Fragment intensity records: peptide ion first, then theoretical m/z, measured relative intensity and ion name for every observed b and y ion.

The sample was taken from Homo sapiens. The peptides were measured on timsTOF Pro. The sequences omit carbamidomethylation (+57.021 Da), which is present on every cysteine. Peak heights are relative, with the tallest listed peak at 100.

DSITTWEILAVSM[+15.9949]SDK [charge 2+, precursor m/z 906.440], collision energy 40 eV
[833.368,100] = b7
[866.429,97] = y8
[1496.730,91] = y13
[682.308,63] = y6
[1294.635,56] = y11
[946.452,54] = b8
[583.239,45] = y5
[704.325,41] = b6
[1108.555,41] = y10
[753.345,26] = y7

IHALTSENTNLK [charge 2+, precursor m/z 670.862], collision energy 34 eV
[1090.574,100] = y10
[435.271,85] = b4
[718.373,61] = y6
[906.453,58] = y8
[805.405,57] = y7
[251.150,51] = b2
[322.187,49] = b3
[475.287,46] = y4
[589.330,42] = y5
[1081.527,32] = b10
[1019.537,27] = y9
[536.319,25] = b5
[866.437,21] = b8

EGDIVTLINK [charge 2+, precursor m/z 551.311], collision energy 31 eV
[588.372,100] = y5
[687.440,49] = y6
[302.098,36] = b3
[261.156,25] = y2
[415.182,22] = b4
[487.324,17] = y4
[728.383,15] = b7
[972.572,15] = y9
[915.551,13] = y8
[800.524,13] = y7

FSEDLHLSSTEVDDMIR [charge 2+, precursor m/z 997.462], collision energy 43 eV
[978.456,100] = y8
[842.404,90] = b7
[1152.520,83] = y10
[534.270,72] = y4
[1345.627,68] = b12
[729.320,67] = b6
[1265.604,37] = y11
[479.177,32] = b4
[649.297,30] = y5